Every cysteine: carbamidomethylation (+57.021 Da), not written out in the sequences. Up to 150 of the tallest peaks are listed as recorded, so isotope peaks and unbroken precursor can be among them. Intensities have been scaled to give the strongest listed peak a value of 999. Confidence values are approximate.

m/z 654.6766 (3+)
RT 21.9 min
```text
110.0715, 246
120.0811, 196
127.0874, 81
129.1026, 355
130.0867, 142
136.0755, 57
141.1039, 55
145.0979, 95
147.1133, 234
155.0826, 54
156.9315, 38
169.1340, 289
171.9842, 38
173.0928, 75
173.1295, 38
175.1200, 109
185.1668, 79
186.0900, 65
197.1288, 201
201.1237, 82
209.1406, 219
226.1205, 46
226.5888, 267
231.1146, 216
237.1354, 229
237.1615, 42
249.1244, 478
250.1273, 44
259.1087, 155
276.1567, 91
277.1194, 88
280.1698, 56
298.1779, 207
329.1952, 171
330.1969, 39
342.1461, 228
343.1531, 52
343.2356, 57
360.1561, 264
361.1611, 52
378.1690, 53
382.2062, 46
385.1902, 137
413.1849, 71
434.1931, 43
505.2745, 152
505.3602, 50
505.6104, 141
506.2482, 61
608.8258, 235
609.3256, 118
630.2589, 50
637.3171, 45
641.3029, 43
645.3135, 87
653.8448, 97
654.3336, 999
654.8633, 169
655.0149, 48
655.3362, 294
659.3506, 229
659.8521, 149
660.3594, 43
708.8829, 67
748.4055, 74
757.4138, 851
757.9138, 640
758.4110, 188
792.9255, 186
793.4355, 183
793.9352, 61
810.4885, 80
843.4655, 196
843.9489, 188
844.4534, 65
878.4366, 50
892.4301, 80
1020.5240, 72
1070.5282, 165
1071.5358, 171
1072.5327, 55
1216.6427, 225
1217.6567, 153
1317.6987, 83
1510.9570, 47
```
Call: EFTAPVTPVKEEKTEEK
Confidence: high, 99%
Modifications: none
Monoisotopic mass: 1960.9993 Da
Precursor error: +4.4 ppm
Measured neutral mass: 1961.008 Da
Residues the ladder does not order: E1-F2, P8-V9, E11-K13, T14-E15
Marked peaks:
120.08 → Imm-F
129.10 → y1-H2O
130.09 → y1-NH3
145.10 → internal TA-CO
147.11 → y1
155.08 → internal TA-H2O
169.13 → internal PV-CO
173.09 → internal TA
173.13 → internal VT-CO
197.13 → internal PV
201.12 → internal VT
249.12 → a2
250.13 → a2 M+1
259.11 → b2-H2O
276.16 → y2
277.12 → b2
298.18 → internal PVT
360.16 → b3-H2O
361.16 → b3-H2O M+1
378.17 → b3
506.25 → y4
608.83 → y10²⁺
609.33 → y10²⁺ M+1
659.35 → y11²⁺
659.85 → y11²⁺ M+1
660.36 → y11²⁺ M+2
708.88 → y12²⁺
748.41 → y13-H2O²⁺
757.41 → y13²⁺
757.91 → y13²⁺ M+1
758.41 → y13²⁺ M+2
792.93 → y14²⁺
843.47 → y15²⁺
843.95 → b15²⁺
844.45 → b15²⁺ M+1
892.43 → y7
1020.52 → y8
1216.64 → y10
1217.66 → y10 M+1
1317.70 → y11

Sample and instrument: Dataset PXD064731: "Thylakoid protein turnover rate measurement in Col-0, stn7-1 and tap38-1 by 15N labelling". The sample was sourced from Arabidopsis thaliana. Sample conditions: strain: Col-0; genotype: wild type; treatment: 15N metabolic labelling. Digestion was done with trypsin. The peptide ions were fragmented by HCD; the mass spectrometer was Orbitrap Exploris 240.